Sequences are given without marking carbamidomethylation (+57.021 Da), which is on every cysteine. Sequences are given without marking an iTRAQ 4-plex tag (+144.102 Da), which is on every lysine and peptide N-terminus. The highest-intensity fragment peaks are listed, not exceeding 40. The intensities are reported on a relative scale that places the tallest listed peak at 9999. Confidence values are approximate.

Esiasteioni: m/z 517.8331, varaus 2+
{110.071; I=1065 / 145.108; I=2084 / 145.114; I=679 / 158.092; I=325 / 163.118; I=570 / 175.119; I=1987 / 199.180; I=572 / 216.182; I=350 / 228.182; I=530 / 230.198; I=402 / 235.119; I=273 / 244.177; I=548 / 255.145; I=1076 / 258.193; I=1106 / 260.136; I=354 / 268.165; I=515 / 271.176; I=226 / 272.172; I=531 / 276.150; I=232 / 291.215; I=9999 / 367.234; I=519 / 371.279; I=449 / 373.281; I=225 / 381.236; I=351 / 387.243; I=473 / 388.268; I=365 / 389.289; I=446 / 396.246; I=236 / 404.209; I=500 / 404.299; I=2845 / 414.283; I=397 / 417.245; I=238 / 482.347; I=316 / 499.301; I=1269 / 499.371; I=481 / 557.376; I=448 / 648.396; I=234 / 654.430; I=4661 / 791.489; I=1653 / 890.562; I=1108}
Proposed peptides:
1. VHPAVVIR, probability 99%
Calculated monoisotopic mass: 1033.6518 Da | Mass error: -0.2 ppm | Backbone bonds with an ion: 5 of 7 | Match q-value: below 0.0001 | From protein: Large ribosomal subunit protein uL14 (Rpl23, P62830) | Residues: 76-83
Interpreted peaks:
imm. H: 110.071
cleaved tag: 145.108
y1-NH3: 158.092
y1: 175.119
a1: 216.182
b1: 244.177
int(PAV): 268.165
y2-NH3: 271.176
int(PAVV): 367.234
b2: 381.236
y7^2+: 396.246
y5: 557.376
b5: 648.396
y6: 654.430
y7: 791.489

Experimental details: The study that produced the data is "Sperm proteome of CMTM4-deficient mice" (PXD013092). Sample source (organism): Mus musculus. Experimental condition: material: sperm; itraq mix: Cmtm4 knockout and wild type. Protein digestion was performed with trypsin. Data were collected on Q Exactive.